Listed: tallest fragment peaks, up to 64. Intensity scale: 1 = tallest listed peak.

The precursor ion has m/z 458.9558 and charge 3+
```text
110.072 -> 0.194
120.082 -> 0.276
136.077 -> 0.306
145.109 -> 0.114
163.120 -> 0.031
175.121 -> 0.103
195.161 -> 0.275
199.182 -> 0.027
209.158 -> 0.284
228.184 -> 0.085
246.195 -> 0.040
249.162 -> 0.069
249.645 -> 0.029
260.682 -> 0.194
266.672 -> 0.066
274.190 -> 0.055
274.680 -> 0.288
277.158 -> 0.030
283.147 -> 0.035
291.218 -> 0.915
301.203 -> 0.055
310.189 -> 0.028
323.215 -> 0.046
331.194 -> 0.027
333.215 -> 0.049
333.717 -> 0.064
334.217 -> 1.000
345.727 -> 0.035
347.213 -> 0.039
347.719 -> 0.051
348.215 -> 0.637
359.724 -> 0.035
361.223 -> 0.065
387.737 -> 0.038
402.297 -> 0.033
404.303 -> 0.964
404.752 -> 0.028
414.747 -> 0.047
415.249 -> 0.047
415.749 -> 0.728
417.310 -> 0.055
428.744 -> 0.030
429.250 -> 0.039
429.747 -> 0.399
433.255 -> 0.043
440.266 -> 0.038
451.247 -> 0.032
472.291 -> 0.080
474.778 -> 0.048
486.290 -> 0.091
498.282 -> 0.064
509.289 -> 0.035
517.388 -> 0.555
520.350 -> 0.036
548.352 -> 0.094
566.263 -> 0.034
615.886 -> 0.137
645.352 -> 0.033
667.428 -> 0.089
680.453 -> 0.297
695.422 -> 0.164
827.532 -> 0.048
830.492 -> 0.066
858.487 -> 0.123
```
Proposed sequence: (itraq4)-K(itraq4)MFYLLK(itraq4) (confidence 99%)
PTMs: an iTRAQ 4-plex tag on the N-terminus, an iTRAQ 4-plex tag on K1 and an iTRAQ 4-plex tag on K7
Elemental formula: C59[13C]9H111N12[15N]3O12S
Calculated monoisotopic mass: 1373.8470 Da
Mass error: -1.1 ppm
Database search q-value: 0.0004
Protein: Golgi-resident adenosine 3',5'-bisphosphate 3'-phosphatase (BPNT2, Q9NX62)
Residues: 116-122
Residues whose order the peaks leave open: none
Ions assigned:
| m/z | ion |
|---|---|
| 291.218 | y1 +K(itraq4) |
| 404.303 | y2 +L |
| 517.388 | y3 +L |
| 680.453 | y4 +Y |
| 417.310 | b1 +(itraq4)-K(itraq4) |
| 209.158 | b1 2+ |
| 548.352 | b2 +M |
| 274.680 | b2 2+ |
| 695.422 | b3 +F |
| 348.215 | b3 2+ |
| 858.487 | b4 +Y |
| 429.747 | b4 2+ |
| 486.290 | b5 2+ +L |
| 274.190 | y1-NH3 |
| 667.428 | a3 |
| 830.492 | a4 |
| 249.162 | int(YL-CO) |
| 277.158 | int(YL) |
| 120.082 | immonium F |
| 136.077 | immonium Y |
| 145.109 | cleaved tag |

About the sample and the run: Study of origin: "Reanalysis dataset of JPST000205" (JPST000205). The analysed material came from Homo sapiens. enzyme=trypsin. Tandem mass spectra were obtained on LTQ Orbitrap Velos.